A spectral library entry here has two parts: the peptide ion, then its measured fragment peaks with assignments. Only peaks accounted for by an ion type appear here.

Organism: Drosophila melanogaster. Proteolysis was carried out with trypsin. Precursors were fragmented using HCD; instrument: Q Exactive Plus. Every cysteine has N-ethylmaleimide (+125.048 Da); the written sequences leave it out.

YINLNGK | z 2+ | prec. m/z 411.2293
84.081 (I=0.134) immonium K-NH3
86.097 (I=0.725) immonium L/I
87.056 (I=0.026) immonium N
129.102 (I=0.156) y1-H2O+
130.086 (I=0.043) y1-NH3+
136.076 (I=1.000) immonium Y
147.113 (I=0.072) y1+
204.135 (I=0.027) y2+
228.134 (I=0.030) int(IN)
249.160 (I=0.819) a2+
277.155 (I=0.100) b2+
318.177 (I=0.024) y3+
329.697 (I=0.028) y6++
528.279 (I=0.043) y5-NH3+
545.305 (I=0.823) y5+
658.388 (I=0.196) y6+
Confidence: almost certain